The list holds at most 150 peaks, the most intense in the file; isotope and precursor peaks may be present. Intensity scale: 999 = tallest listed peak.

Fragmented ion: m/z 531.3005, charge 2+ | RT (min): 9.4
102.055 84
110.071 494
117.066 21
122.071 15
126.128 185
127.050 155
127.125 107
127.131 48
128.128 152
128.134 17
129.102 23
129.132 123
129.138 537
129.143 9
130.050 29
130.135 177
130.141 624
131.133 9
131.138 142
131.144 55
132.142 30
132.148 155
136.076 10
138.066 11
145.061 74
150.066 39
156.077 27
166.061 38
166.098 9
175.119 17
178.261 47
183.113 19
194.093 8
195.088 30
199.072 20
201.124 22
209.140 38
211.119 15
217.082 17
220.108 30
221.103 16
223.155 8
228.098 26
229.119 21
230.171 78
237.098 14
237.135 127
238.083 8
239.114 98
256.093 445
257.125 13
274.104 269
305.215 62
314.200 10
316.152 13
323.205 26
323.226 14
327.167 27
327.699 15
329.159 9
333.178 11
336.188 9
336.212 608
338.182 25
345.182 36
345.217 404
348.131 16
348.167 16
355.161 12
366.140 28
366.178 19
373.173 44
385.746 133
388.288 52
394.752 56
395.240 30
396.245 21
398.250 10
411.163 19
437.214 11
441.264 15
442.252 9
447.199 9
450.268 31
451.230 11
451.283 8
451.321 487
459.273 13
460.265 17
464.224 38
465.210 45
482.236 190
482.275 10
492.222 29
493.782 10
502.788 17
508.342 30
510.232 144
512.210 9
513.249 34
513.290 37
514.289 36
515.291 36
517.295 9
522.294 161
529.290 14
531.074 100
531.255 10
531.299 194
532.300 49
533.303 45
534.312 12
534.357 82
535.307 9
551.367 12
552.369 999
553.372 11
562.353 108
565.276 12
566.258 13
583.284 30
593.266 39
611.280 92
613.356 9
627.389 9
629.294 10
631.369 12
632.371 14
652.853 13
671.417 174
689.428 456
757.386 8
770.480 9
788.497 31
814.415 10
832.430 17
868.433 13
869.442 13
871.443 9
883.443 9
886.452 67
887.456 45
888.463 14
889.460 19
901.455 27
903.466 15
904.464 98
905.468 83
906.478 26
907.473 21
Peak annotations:
mz,ion
552.369,y2
130.141,reporter
129.138,reporter
110.071,H immonium
451.321,y1
689.428,y3
256.093,b3-H2O
274.104,b3
531.299,prec++
482.236,a5
126.128,reporter
130.135,reporter
671.417,y3-H2O
522.294,prec-H2O++
132.148,reporter
128.128,reporter
510.232,b5
131.138,reporter
385.746,y4-H2O++
237.135,int. VH
129.132,reporter
127.125,reporter
239.114,int. HT
611.280,b6
102.055,E immonium
534.357,y2-H2O
145.061,b2
305.215,whole tag
394.752,y4++
131.144,reporter
127.131,reporter
373.173,b4
593.266,b6-H2O
209.140,int. VH-CO
788.497,y4
450.268,y5-H2O++
583.284,a6
132.142,reporter
492.222,b5-H2O
338.182,int. VHT
201.124,int. EV-CO
229.119,int. EV
117.066,a2
199.072,int. SE-H2O
366.178,int. EVH
217.082,int. SE
502.788,y6++
128.134,reporter
221.103,int. HT-H2O
348.167,int. EVH-H2O
211.119,int. HT-CO
459.273,y5++
316.152,int. SEV
355.161,b4-H2O
553.372,y2 13C
493.782,y6-H2O++
129.143,reporter
770.480,y4-H2O
131.133,reporter
Proposed sequence: GSEVHTK[+304.2071], 99%
Cleavages seen: 6 of 6; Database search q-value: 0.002; Source protein: Desmin (Des, P31001); Protein positions: 436-442; Species: Mus musculus; Measured neutral mass: 1060.586 Da

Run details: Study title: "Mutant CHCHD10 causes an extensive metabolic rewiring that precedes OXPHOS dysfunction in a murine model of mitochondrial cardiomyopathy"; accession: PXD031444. Sample from Mus musculus. Sample conditions: material: heart. Proteolytic enzyme: trypsin. Instrument: Orbitrap Fusion Lumos (fragmentation by HCD).